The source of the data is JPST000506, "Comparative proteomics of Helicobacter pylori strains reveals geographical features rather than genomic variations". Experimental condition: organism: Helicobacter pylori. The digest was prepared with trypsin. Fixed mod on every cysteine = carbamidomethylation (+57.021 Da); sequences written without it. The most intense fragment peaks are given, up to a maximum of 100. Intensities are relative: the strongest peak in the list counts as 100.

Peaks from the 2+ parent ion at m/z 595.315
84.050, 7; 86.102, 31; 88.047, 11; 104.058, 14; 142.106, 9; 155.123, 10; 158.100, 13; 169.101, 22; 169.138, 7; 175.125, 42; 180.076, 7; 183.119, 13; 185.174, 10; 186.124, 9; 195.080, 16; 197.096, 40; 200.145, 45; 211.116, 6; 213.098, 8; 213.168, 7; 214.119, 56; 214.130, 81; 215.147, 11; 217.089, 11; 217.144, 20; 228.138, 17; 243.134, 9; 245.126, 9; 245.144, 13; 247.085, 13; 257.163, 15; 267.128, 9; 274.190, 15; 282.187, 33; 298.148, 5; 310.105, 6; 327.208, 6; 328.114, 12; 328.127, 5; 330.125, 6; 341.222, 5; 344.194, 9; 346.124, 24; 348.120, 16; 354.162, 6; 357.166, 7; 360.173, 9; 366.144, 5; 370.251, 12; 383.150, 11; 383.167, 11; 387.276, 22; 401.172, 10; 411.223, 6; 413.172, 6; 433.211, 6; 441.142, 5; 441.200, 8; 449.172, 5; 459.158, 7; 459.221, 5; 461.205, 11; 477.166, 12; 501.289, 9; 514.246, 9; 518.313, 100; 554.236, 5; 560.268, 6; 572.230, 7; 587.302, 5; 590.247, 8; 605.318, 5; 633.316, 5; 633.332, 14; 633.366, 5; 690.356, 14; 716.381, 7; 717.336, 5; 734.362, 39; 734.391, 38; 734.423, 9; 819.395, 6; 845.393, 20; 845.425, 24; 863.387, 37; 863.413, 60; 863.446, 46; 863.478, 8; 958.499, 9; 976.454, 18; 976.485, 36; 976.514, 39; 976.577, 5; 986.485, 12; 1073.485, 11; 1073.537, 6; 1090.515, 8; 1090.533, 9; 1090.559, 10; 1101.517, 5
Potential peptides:
* VNIETDMLVR - firm
Monoisotopic mass: 1188.6173 Da; Measured neutral mass: 1188.615 Da; Residues whose order the peaks leave open: none
Interpreted peaks:
y1	175.125
a2	186.124
b2-NH3	197.096
b2	214.119
y2-NH3	257.163
y2	274.190
b3	327.208
internal ETD-H2O	328.114
internal ETD	346.124
internal TDM	348.120
y3-NH3	370.251
y3	387.276
internal TDML	461.205
internal ETDM	477.166
y4-NH3	501.289
y4	518.313
y5	633.332
y6-H2O	716.381
y6-NH3	717.336
y6	734.391
y7-H2O	845.425
y7	863.413
y8-H2O	958.499
y8	976.514
y9-NH3	1073.537
y9	1090.559